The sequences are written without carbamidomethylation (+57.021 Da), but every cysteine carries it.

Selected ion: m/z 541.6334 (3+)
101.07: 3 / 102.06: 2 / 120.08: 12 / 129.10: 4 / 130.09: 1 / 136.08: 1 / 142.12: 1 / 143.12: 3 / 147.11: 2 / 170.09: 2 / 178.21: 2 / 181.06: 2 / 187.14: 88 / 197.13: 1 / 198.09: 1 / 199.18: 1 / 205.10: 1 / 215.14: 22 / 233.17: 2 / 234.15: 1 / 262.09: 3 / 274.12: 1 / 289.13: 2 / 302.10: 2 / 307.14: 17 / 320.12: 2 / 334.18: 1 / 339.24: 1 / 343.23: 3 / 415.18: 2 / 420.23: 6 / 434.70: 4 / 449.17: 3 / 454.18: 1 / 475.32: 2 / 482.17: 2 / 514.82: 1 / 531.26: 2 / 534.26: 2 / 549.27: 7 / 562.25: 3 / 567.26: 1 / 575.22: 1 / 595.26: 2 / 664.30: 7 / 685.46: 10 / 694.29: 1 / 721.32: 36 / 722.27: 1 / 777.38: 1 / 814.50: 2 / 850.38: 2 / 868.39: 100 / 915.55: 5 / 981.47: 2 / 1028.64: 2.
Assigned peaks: none
Candidates, best first: no peptide assigned
Measured neutral mass: 1621.878 Da

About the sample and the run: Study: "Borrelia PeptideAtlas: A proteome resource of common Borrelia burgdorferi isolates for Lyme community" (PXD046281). Taxon: Borreliella burgdorferi. The sample: run type: fraction series; strain: B31-5A4; extract: total proteome, high pH reversed-phase fractionation; fraction: fraction 11.